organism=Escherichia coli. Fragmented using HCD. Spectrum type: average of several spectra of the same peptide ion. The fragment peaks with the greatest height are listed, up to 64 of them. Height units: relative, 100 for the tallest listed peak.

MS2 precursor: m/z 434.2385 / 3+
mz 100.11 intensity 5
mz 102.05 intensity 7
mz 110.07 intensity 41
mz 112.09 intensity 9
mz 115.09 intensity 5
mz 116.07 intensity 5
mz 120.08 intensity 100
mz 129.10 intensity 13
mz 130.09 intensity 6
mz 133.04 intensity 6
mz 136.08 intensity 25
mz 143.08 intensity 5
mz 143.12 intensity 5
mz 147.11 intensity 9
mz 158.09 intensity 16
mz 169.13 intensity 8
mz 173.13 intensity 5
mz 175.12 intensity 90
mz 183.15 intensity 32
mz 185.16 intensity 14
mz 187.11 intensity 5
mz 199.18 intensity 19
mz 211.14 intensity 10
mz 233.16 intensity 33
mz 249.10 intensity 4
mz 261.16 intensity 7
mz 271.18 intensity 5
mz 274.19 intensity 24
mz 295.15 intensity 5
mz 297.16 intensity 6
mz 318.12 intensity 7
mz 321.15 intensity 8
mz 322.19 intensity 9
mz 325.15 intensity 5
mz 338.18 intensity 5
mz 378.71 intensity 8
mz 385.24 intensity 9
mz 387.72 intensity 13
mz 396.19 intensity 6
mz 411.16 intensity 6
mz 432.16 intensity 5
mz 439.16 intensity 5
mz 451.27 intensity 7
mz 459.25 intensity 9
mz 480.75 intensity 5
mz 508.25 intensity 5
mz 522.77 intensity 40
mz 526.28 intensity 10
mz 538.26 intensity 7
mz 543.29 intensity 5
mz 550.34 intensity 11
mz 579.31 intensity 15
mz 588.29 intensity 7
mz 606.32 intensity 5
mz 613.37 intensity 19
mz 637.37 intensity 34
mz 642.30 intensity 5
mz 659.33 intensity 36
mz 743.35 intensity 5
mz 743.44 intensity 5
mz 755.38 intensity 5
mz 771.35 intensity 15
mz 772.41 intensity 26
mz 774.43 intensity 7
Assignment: LLNGEHSVLYR (prob. 99%)
Calculated monoisotopic mass: 1299.6935 Da
Matched intensity: 35%
Cleavages seen: 7 of 10
From protein: Uncharacterized protein YebV (yebV, P64503)
Taxon: Escherichia coli
Order not shown by the fragments: L1-N3, G4-E5
Annotated peaks: 102.05: immonium E, 110.07: immonium H, 112.09: immonium R-17, 136.08: immonium Y, 158.09: y1-17, 175.12: y1, 199.18: a2, 321.15: y2-17, 338.18: y2, 378.71: y6-18^2, 387.72: y6^2, 411.16: int(GEHS), 451.27: y3, 480.75: y8^2, 550.34: y4, 637.37: y5, 774.43: y6